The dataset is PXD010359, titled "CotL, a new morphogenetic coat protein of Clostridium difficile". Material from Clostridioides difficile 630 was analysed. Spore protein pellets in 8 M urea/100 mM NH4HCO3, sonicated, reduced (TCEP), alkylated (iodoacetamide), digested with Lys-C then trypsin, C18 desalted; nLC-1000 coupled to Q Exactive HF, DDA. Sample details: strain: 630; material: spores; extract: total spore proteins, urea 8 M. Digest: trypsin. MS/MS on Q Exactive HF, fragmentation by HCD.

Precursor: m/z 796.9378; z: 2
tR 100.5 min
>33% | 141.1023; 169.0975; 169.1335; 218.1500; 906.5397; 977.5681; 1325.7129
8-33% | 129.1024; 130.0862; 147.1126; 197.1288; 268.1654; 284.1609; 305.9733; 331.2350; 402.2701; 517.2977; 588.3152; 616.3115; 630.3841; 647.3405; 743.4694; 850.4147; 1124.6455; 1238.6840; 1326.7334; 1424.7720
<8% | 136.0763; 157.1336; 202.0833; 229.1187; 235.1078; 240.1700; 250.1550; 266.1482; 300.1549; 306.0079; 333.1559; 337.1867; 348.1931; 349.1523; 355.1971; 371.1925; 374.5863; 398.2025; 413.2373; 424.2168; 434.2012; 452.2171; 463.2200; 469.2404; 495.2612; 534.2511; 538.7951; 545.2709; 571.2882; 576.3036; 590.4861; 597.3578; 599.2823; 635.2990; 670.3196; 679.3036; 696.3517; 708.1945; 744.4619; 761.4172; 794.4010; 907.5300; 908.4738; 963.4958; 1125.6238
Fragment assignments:
- y1 +K, 147.1126
- y2 +A, 218.1500
- y3 +I, 331.2350
- y4 +A, 402.2701
- y5 +D, 517.2977
- y6 +I, 630.3841
- y7 +L, 743.4694
- y8 +Y, 906.5397
- y9 +A, 977.5681
- y10 +F, 1124.6455
- y11 +N, 1238.6840
- y12 +S, 1325.7129
- y13 +V, 1424.7720
- y14²⁺ +P, 761.4172
- b2 +AP, 169.0975
- b3 +V, 268.1654
- b4 +S, 355.1971
- b5 +N, 469.2404
- b6 +F, 616.3115
- b8 +AY, 850.4147
- b9 +L, 963.4958
- y1-H2O, 129.1024
- y1-NH3, 130.0862
- b3-H2O, 250.1550
- b4-H2O, 337.1867
- b5-NH3, 452.2171
- b6-NH3, 599.2823
- b7-NH3, 670.3196
- a2, 141.1023
- a3, 240.1700
- a6, 588.3152
- internal PV-CO, 169.1335
- internal PV, 197.1288
- internal SN, 202.0833
- internal ID, 229.1187
- internal AY, 235.1078
- internal PVS-H2O, 266.1482
- internal PVS, 284.1609
- internal IDA, 300.1549
- internal NFA, 333.1559
- internal AYL, 348.1931
- internal SNF, 349.1523
- internal DAIA, 371.1925
- internal PVSN, 398.2025
- internal LIDA, 413.2373
- internal FAYL, 495.2612
- internal PVSNF, 545.2709
- immonium Y, 136.0763
Leading candidate: APVSNFAYLIDAIAK (99%)
Mods: none | Formula: C75H117N17O21 | From protein: Large ribosomal subunit protein uL10 (rplJ, Q18CE8)